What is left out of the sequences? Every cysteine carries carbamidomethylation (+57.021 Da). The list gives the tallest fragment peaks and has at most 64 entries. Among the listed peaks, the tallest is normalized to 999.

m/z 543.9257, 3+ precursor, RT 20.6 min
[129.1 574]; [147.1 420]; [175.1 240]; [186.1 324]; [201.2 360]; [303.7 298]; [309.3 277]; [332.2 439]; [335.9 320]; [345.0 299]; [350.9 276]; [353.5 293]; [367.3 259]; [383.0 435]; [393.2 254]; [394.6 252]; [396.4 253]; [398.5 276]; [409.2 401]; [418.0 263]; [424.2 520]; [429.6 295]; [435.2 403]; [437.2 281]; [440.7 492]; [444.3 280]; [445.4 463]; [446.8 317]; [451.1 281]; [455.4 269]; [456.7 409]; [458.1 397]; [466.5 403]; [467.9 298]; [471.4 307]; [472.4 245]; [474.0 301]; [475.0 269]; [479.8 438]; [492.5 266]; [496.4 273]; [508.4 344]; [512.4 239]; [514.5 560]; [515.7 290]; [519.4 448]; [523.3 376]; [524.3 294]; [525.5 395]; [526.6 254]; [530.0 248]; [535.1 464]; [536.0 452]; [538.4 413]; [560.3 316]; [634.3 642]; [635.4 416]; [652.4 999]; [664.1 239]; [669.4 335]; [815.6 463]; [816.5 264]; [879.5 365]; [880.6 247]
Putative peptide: EVHGNDVDGM[Oxidation]DLGKK (confident, 99%)
Modifications: oxidation on M10 | Calculated monoisotopic mass: 1628.7464 Da | Explained intensity: 24% | Bond coverage: 7 of 14 | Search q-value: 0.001 | Residues whose order the peaks leave open: E1-D6, G9-M10, G13-K14
Identified fragments:
y1-H2O	129.1
y1	147.1
a2	201.2
y3	332.2
b7-H2O^2	367.3
y7^2	383.0
y8^2	440.7
y4	445.4
y5	560.3
b6	652.4
y8	879.5
y8 M+1	880.6

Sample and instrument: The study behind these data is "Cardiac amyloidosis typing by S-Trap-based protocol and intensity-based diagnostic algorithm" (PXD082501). Sample organism: Homo sapiens. Experimental condition: material: endomyocardial biopsy, amyloid-rich microdissected area; clinical group: cardiac amyloidosis; extract: S-Trap tryptic digest. The protease used was trypsin. The measurements used Orbitrap Fusion as the mass spectrometer and HCD for fragmentation. Low-resolution MS/MS; allow 0.5 m/z on fragment masses.